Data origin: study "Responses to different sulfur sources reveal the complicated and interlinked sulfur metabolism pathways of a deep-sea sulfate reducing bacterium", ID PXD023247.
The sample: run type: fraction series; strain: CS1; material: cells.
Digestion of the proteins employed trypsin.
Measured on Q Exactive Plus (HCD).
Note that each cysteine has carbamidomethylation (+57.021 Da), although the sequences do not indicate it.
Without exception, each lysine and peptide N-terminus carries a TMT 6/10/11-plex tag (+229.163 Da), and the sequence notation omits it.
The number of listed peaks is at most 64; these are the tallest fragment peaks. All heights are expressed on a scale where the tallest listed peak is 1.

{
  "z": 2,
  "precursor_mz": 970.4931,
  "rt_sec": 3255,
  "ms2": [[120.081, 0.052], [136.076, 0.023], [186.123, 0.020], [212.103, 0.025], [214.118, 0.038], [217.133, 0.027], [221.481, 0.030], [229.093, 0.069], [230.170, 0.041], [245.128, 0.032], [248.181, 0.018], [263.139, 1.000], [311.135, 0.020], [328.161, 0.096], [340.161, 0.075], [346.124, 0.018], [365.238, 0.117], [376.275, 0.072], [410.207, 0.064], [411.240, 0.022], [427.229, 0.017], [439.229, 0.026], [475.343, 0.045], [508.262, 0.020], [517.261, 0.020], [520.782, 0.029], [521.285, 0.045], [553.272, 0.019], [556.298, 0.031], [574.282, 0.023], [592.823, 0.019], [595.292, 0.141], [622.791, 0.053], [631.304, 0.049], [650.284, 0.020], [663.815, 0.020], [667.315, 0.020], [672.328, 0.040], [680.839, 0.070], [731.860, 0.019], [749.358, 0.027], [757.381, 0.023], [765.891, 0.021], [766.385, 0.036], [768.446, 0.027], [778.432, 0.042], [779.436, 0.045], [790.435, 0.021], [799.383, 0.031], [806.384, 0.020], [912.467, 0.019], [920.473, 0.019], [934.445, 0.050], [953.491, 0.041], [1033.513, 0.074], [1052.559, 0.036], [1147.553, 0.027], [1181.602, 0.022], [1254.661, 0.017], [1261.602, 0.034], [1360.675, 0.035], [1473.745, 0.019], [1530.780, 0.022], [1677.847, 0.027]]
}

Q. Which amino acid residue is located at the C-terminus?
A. Phenylalanine, F.

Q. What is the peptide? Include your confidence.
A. SDYPNQVNNVLGFPF, probability 99%

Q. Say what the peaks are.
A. 120.081 -> immonium F, 136.076 -> immonium Y, 186.123 -> VN-CO internal, 212.103 -> PN internal, 214.118 -> VN internal, 229.093 -> NN internal, 230.170 -> tag ion, 245.128 -> y2-H2O, 263.139 -> y2, 328.161 -> VNN internal, 340.161 -> PNQ internal, 410.207 -> y3, 427.229 -> VNNV internal, 439.229 -> PNQV internal, 553.272 -> PNQVN internal, 595.292 -> b3, 667.315 -> PNQVNN internal, 806.384 -> b5, 934.445 -> b6, 1033.513 -> b7, 1147.553 -> b8, 1261.602 -> b9, 1360.675 -> b10, 1473.745 -> b11, 1530.780 -> b12, 1677.847 -> b13

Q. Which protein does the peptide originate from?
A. Malate dehydrogenase (E8L03_13895, A0ABX6NIA6), residues 310 to 324; number of other genes with the same peptide: 1.

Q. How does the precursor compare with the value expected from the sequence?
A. The m/z calculates to 970.4912, so the error is +1.9 ppm.